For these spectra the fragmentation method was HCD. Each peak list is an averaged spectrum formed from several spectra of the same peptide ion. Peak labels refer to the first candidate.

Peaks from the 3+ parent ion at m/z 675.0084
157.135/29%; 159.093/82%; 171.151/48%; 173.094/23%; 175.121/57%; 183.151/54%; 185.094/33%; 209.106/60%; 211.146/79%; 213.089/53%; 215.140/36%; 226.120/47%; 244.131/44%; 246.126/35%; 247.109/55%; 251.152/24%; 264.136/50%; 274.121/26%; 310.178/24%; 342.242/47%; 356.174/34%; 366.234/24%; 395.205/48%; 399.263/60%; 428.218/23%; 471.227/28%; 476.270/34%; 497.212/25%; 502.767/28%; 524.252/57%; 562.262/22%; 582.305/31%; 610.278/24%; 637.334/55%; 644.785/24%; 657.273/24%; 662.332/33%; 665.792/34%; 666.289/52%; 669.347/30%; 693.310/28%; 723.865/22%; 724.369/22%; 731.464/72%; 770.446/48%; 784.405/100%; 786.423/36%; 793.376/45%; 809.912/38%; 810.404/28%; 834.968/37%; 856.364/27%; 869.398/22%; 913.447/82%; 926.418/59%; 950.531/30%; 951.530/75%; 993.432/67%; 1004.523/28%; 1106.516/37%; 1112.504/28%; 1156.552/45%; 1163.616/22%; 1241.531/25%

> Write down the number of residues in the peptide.
16 residues long.

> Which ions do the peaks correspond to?
  310.178 y2 +KY
  562.262 y4 +HD
  693.310 y5 +M
  856.364 y6 +Y
  993.432 y7 +H
  497.212 y7^2
  1106.516 y8 +I
  723.865 y11^2 +LNI
  809.912 y13^2 +TA
  274.121 b2-18
  786.423 b7-18
  264.136 a2
  669.347 parent-17^3
  724.369 y11^2+i
  810.404 y13^2+i

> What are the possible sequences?
QYITALNIIHYMHDKY
Assignment confidence: 99%

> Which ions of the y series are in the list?
y2, y4, y5, y6, y7, y8, y11 and y13.

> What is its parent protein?
Formate acetyltransferase 1 (pflB, P09373), residues 490 to 505.

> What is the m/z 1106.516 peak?
The ion observed at m/z 1106.516 is y8. It represents the last 8 residues (IHYMHDKY), charge 1+.